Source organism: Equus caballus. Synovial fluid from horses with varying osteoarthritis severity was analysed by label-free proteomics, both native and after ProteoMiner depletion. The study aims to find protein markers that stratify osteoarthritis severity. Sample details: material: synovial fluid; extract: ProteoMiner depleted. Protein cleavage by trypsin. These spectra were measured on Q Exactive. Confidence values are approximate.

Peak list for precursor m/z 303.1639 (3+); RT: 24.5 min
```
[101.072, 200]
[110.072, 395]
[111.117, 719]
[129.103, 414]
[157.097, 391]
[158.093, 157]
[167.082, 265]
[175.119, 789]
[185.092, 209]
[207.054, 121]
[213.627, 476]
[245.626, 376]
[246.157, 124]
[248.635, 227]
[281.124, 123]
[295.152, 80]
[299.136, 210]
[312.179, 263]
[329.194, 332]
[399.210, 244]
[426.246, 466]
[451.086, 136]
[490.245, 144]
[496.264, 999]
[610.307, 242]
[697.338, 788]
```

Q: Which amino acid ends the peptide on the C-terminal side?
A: Arginine, R.

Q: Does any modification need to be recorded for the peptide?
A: No, none to report.

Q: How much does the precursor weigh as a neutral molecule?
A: The value is 906.470 Da, the product of (m/z − 1.00728) and 3.

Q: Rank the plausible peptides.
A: IPSNPSHR
Estimated probability: 99%

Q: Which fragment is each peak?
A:
175.119,y1
312.179,y2
399.210,y3
496.264,y4
248.635,y4^2
610.307,y5
697.338,y6
158.093,y1-NH3
295.152,y2-NH3
157.097,int. PS-CO
167.082,int. PS-H2O
185.092,int. PS
281.124,int. PSN-H2O
299.136,int. PSN
110.072,H immonium

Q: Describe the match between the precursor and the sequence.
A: Using the theoretical m/z of 303.1630, one obtains an error of +3.0 ppm.

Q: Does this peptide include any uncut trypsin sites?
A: The peptide contains none.

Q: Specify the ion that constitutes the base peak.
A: m/z 496.264: y4, the last 4 residues (PSHR), charge 1+.